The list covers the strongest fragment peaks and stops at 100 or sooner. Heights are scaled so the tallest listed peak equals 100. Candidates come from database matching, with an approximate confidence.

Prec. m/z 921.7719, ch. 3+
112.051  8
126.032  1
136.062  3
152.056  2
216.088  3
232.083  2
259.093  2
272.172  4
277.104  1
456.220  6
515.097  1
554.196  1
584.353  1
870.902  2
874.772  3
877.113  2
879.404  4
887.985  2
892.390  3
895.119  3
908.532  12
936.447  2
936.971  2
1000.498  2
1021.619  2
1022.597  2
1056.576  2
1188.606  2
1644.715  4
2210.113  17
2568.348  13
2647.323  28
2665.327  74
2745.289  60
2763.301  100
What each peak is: y2 +PR (272.17) | y5 +QAI (584.35) | y8 +PNL (908.53) | y9 +L (1021.62) | y10 +S(ph) (1188.61) | y17++ (936.45) | y19++ +GA (1000.50) | y21 +PL (2210.11) | b4 (554.20) | b8 (892.39) | y21-H3PO4++ (1056.58) | b4-H3PO4 (456.22) | b16-H3PO4 (1644.72) | b17-H3PO4++ (879.40) | parent (2763.30)
Candidate peptides:
1. ERTS(ph)PLGAPGSTFGHS(ph)LPNLQAIPR, probability 75%
2. ERTS(ph)PLGAPGS(ph)TFGHSLPNLQAIPR, probability 5%
3. ERT(ph)SPLGAPGSTFGHS(ph)LPNLQAIPR, probability 5%
4. anything else, probability 15%
Organism: Exaiptasia diaphana

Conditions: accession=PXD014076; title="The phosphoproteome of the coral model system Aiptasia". Species: Exaiptasia diaphana. Proteolysis: trypsin. Fragments with a clear isotope pattern were recalculated as singly charged ions.